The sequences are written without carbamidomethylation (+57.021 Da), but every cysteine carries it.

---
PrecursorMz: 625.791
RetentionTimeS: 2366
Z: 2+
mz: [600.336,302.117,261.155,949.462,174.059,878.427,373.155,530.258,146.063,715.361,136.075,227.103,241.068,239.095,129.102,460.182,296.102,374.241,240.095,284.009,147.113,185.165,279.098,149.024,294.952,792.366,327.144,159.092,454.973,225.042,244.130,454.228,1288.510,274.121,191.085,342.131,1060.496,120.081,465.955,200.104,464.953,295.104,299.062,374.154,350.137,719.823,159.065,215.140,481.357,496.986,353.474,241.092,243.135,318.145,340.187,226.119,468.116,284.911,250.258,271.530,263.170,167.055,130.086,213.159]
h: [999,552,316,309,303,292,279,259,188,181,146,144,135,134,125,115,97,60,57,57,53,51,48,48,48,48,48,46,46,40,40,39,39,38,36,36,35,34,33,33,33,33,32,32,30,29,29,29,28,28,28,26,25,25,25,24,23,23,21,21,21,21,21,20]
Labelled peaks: 600.336 y5; 302.117 b2; 261.155 y2; 949.462 y8; 174.059 b1; 878.427 y7; 373.155 b3; 530.258 y9-H2O++; 146.063 a1; 715.361 y6; 136.075 immonium Y; 227.103 int. PE; 129.102 y1-H2O; 374.241 y3; 147.113 y1; 279.098 int. YD; 244.130 y2-NH3; 454.228 int. PEIN; 274.121 a2; 342.131 int. DPE; 1060.496 y9-NH3; 200.104 int. QA; 350.137 int. AYD; 215.140 int. EI-CO; 243.135 int. EI; 340.187 int. PEI; 130.086 y1-NH3
Interpretation: (ac)-MQAYDPEINK
How sure: 0.99
Modifications: acetylation on the N-terminus | Molecular formula: C54H83N13O19S | Explained intensity: 74% | Source protein: E3 ubiquitin-protein ligase TRIM13 (TRIM13, O60858) | Observed mass: 1249.567 Da | Stretches of unproven order: P6-E7

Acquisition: The biological material was derived from Homo sapiens. Fragmentation used: HCD.